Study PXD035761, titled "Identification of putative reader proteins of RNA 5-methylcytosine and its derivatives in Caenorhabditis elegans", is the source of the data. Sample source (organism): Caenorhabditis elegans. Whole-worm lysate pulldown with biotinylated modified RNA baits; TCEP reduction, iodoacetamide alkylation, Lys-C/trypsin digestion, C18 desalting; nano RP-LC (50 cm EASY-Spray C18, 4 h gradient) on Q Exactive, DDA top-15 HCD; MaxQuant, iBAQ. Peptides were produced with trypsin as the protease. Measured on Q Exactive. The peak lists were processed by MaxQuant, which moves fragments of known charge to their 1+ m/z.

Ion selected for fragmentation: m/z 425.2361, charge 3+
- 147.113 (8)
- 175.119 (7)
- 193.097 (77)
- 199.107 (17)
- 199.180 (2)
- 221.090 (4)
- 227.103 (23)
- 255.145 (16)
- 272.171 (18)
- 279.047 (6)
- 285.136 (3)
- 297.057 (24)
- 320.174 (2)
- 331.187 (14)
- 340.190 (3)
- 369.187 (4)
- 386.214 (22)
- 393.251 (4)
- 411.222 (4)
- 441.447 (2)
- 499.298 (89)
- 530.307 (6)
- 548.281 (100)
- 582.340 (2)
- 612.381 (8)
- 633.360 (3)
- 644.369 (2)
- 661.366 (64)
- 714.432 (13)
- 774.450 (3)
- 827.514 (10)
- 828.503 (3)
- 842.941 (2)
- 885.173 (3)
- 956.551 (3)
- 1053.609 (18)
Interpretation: GYPEIALHFVK
Estimated probability: 99%
Alternatives: nothing close
Theoretical neutral mass: 1272.6867 Da | Precursor error: -0.1 ppm | Matched intensity: 36% | Cleavages seen: 7 of 10 | From protein: Coatomer subunit alpha (copa-1, Q9N4H7) | Position in protein: 637-647 | Protein's organism: Caenorhabditis elegans | Observed mass: 1272.686 Da | Order not shown by the fragments: G1-Y2, A6-L7, F9-V10
Peak identities:
- 147.113 (8) y1
- 175.119 (7) ?
- 193.097 (77) a2
- 199.107 (17) ?
- 199.180 (2) ?
- 221.090 (4) b2
- 227.103 (23) ?
- 255.145 (16) ?
- 272.171 (18) ?
- 279.047 (6) ?
- 285.136 (3) ?
- 297.057 (24) ?
- 320.174 (2) ?
- 331.187 (14) ?
- 340.190 (3) ?
- 369.187 (4) ?
- 386.214 (22) ?
- 393.251 (4) y3
- 411.222 (4) internal PEIA
- 441.447 (2) ?
- 499.298 (89) ?
- 530.307 (6) y4
- 548.281 (100) ?
- 582.340 (2) ?
- 612.381 (8) ?
- 633.360 (3) ?
- 644.369 (2) ?
- 661.366 (64) internal PEIALH
- 714.432 (13) y6
- 774.450 (3) ?
- 827.514 (10) y7
- 828.503 (3) ?
- 842.941 (2) ?
- 885.173 (3) ?
- 956.551 (3) y8
- 1053.609 (18) y9